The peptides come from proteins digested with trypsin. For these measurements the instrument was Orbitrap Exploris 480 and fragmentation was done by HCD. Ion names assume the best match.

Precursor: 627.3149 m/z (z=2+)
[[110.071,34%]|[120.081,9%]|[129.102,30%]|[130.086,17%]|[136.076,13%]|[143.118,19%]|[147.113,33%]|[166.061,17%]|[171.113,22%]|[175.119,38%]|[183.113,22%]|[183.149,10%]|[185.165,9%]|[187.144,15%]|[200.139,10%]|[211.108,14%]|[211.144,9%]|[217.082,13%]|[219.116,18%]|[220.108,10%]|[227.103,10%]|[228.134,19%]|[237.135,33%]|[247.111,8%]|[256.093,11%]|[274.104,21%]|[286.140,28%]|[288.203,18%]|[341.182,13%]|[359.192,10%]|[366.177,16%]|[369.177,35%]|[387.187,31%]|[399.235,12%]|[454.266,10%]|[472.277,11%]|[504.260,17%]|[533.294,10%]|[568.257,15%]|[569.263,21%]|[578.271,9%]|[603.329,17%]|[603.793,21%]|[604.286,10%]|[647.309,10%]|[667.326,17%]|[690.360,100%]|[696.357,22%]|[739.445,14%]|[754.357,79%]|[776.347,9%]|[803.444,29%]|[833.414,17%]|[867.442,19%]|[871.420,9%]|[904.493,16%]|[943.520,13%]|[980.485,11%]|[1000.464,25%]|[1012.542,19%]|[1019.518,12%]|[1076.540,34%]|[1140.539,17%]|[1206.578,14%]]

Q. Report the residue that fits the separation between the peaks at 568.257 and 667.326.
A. Gap 99.069: valine (V), residue mass 99.068.

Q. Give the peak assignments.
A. {"y1": 175.119, "y4": 568.257, "y5": 667.326, "y6": 754.357, "y7": 867.442, "y10": 1140.539, "b2": 171.113, "b3": 286.140, "b4": 387.187, "b8": 833.414, "y4-CH4SO": 504.260, "y5-CH4SO": 603.329, "y6-CH4SO": 690.360, "y7-CH4SO": 803.444, "y8-CH4SO": 904.493, "y9-CH4SO": 1019.518, "y10-CH4SO": 1076.540, "b4-H2O": 369.177, "a2": 143.118, "a4": 359.192, "internal-GDT-H2O": 256.093, "internal-GDT": 274.104}

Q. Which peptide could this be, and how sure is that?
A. IGDTISVM(+15.99)VM(+15.99)R, 99%

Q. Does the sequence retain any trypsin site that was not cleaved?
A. No missed sites.